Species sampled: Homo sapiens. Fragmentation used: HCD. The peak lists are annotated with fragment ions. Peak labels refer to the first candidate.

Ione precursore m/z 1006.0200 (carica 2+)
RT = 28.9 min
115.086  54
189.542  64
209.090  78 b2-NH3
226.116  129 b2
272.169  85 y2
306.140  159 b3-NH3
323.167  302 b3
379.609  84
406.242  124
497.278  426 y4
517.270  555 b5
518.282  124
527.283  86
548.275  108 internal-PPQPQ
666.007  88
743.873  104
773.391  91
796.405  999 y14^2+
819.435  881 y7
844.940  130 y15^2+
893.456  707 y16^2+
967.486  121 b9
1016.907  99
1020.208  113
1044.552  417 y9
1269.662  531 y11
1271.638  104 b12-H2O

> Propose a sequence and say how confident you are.
QPPPPPQPQPQPPQPQPR
Confidence: 98%
Alternative assignments: n/a

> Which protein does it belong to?
Myocyte-specific enhancer factor 2A (MEF2A, Q02078), residues 430 to 447.